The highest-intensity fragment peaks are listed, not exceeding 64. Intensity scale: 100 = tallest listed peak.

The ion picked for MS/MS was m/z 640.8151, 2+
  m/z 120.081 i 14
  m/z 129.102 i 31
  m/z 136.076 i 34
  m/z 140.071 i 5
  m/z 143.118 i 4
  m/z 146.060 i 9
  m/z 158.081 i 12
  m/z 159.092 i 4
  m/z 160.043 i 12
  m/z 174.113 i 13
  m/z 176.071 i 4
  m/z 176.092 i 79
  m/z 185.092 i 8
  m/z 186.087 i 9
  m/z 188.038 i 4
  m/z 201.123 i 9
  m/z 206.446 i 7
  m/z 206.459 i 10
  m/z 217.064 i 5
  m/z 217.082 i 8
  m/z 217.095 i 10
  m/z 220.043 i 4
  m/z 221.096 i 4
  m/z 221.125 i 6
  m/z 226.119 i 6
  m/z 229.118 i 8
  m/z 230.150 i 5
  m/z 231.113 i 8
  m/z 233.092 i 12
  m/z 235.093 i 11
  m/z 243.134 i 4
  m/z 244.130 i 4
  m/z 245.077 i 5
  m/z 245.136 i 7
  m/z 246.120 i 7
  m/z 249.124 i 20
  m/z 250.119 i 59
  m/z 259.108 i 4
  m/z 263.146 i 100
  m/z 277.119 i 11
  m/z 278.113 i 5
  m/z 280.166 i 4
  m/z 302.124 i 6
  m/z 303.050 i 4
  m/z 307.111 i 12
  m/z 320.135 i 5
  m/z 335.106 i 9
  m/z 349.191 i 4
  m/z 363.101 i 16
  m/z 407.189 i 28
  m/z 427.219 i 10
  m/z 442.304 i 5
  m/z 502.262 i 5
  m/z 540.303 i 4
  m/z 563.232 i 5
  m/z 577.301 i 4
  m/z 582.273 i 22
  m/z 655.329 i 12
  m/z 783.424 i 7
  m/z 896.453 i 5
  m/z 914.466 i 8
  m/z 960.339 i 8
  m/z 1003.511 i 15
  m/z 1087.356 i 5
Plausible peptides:
#1 NYPSLELDKMA	0.55
Peak labels:
221.096: y2 +MA
349.191: y3 +K
577.301: y5 +LD
1003.511: y9
502.262: y9^2
278.113: b2 +NY
250.119: a2
136.076: imm. Y

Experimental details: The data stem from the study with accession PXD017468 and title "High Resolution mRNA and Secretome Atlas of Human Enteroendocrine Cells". Organism: Homo sapiens. Conditions of this sample: material: organoid conditioned medium; treatment: forskolin; dose: 10 µM; time: 24 h secretion after 5 days differentiation; extract: 10 kDa filtrate, endogenous peptides. For digestion, trypsin was used. The measurements used Q Exactive HF as the mass spectrometer and HCD for fragmentation.